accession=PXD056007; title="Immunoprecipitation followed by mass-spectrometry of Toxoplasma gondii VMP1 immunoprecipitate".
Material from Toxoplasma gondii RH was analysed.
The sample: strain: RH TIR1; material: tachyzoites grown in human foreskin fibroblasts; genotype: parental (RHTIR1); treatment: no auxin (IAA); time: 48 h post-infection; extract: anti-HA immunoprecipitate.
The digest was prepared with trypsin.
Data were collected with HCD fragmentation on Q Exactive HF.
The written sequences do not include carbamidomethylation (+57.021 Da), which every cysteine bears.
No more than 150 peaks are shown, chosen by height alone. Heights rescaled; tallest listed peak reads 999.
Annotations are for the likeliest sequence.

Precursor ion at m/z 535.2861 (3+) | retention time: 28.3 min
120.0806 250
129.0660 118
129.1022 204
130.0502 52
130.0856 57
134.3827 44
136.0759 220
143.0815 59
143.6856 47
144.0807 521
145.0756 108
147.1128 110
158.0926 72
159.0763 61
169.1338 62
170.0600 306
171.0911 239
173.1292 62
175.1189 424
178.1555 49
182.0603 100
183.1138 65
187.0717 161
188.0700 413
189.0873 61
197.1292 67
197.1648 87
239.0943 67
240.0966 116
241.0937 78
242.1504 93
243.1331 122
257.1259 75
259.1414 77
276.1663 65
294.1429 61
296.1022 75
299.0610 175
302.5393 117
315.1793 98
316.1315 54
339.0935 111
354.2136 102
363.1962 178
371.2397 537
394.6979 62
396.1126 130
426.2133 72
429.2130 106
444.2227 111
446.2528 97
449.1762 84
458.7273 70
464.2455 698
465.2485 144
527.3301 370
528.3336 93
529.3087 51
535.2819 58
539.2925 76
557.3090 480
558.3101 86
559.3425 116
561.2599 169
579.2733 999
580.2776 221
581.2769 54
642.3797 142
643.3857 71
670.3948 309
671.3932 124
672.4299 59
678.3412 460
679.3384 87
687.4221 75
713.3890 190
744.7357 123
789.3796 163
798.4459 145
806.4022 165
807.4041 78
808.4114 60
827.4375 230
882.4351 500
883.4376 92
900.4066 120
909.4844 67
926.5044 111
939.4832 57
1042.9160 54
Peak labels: 158.0926 (b2^2+), 175.1189 (y1), 259.1414 (y2-NH3), 276.1663 (y2), 315.1793 (b2), 363.1962 (y3), 394.6979 (y7-H2O^2+), 426.2133 (b3-H2O), 429.2130 (int. WEL), 444.2227 (b3), 458.7273 (y8-H2O^2+), 464.2455 (y4), 465.2485 (y4 iso1), 529.3087 (a4), 535.2819 (parent^3+), 539.2925 (b4-H2O), 557.3090 (b4), 558.3101 (b4 iso1), 561.2599 (y5-H2O), 579.2733 (y5), 580.2776 (y5 iso1), 581.2769 (y5 iso2), 670.3948 (b5), 671.3932 (b5 iso1), 678.3412 (y6), 679.3384 (y6 iso1), 789.3796 (y7-NH3), 798.4459 (b6), 806.4022 (y7), 807.4041 (y7 iso1), 808.4114 (y7 iso2), 909.4844 (b7-NH3), 926.5044 (b7)
Hits:
- KWELLQQVDTSTR (almost certain, 99%)
PTMs: none; Molecular formula: C70H114N20O23; Monoisotopic mass: 1602.8366 Da; Error: -0.1 ppm; Matched intensity: 44%; Backbone bonds with an ion: 11 of 12; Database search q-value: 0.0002; Protein: Keratin, type II cytoskeletal 1 (KRT1, P04264); Observed mass: 1602.836 Da